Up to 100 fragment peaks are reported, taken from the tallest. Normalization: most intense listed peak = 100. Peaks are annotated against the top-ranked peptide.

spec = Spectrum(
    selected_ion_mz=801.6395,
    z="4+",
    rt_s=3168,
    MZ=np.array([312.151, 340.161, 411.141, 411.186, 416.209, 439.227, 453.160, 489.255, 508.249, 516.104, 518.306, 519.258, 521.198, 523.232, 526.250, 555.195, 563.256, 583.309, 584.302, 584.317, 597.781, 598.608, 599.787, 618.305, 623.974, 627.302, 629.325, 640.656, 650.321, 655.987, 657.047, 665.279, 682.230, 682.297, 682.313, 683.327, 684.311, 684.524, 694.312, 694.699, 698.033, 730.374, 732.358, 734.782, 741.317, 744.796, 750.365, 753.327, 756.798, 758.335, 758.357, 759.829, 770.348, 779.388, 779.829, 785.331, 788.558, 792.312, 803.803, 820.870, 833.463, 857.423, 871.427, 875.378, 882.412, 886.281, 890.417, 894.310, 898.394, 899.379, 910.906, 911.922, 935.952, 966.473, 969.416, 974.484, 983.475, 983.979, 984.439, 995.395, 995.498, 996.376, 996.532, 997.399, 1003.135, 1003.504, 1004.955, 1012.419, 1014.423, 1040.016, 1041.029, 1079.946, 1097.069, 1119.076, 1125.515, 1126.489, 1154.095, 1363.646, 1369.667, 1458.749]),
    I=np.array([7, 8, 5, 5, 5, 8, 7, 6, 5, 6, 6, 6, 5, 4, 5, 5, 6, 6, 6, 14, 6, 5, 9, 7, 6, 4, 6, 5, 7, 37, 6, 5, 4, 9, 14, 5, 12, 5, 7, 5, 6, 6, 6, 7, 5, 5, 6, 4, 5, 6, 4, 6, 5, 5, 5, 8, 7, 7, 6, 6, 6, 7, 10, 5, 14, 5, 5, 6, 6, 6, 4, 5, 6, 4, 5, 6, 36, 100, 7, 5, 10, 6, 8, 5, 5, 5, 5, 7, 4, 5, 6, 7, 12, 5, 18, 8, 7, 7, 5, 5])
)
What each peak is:
| m/z | ion |
|---|---|
| 519.258 | y12+++ |
| 655.987 | y16+++ |
| 665.279 | b6-NH3+ |
| 682.313 | b6+ |
| 983.475 | y16++ |
| 995.395 | b9-NH3+ |
| 1012.419 | b9+ |
| 1040.016 | y17++ |
| 1125.515 | b10+ |
Plausible peptides:
1. DQPQNVSENLLPQNAPNYWYHQGLIHK [good]
Modified residues: none | Formula: C144H211N41O43 | Monoisotopic mass: 3202.5584 Da | Precursor mass error: -9.2 ppm | Matched intensity: 17% | Bond coverage: 5 of 26 | Precursor neutral mass: 3202.529 Da | Order not shown by the fragments: D1-V6, S7-N9, P12-A15, P16-K27

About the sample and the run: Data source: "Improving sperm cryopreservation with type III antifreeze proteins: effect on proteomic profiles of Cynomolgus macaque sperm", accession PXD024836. The sample: organism: Macaca fascicularis; material: sperm. Digested with trypsin. The measurements were made on timsTOF Pro.